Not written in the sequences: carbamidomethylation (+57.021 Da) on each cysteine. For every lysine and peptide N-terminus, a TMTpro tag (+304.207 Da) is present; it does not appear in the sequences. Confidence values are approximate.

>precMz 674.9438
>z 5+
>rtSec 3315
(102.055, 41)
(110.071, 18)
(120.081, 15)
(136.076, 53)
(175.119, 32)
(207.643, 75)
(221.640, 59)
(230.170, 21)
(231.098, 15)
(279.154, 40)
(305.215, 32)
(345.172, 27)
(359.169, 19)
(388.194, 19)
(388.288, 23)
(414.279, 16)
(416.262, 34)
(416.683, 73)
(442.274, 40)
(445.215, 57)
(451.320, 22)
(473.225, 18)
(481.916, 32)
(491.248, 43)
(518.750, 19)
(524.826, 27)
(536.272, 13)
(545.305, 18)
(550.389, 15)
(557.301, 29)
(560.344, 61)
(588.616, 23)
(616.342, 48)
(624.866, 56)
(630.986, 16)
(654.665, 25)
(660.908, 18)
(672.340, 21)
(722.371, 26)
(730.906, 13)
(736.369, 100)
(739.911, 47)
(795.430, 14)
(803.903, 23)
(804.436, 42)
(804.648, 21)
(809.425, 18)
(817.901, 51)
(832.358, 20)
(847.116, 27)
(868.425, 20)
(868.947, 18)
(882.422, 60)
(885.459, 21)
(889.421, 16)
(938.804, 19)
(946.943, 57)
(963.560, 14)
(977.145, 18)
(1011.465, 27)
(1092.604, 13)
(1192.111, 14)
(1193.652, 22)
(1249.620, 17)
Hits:
  HDCDLLREQYEEETEAKAELQR	high, 99%
Mods: only the fixed ones
Molecular formula: C130[13C]14H230N36[15N]4O50S
Calculated mass: 3369.6756 Da
Error: +2.1 ppm
Backbone bonds with an ion: 18 of 21
Observed mass: 3369.683 Da
Identified fragments: 736.369 = b9 2+; 416.683 = b4 2+; 560.344 = y7 2+; 882.422 = b11 2+; 221.640 = b1 2+; 946.943 = b12 2+; 624.866 = y8 2+; 136.076 = Imm-Y; 817.901 = b10 2+; 616.342 = y5; 739.911 = y10 2+; 491.248 = b9 3+; 804.436 = y11 2+; 102.055 = Imm-E; 442.274 = b1; 279.154 = b2 2+; 416.262 = y3; 175.119 = y1; 305.215 = tag ion; 557.301 = b2; 524.826 = y6 2+; 847.116 = y18 3+; 1011.465 = b13 2+; 588.616 = b11 3+; 885.459 = y19 3+; 672.340 = b8 2+; 832.358 = b4; 359.169 = b3 2+; 938.804 = y20 3+; 868.947 = y12 2+; 977.145 = y21 3+; 473.225 = b5 2+; 110.071 = Imm-H; 809.425 = y17 3+; 545.305 = y4; 414.279 = a1; 231.098 = internal-ET; 795.430 = y11-H2O 2+; 730.906 = y10-H2O 2+

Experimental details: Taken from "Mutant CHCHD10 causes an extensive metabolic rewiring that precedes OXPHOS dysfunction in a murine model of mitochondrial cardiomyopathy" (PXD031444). The analysed material came from Mus musculus. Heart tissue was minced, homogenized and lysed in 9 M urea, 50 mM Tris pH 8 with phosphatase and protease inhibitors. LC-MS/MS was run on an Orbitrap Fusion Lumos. Experimental condition: material: heart. Protease: trypsin. Fragmentation was carried out by HCD, with Orbitrap Fusion Lumos as the instrument.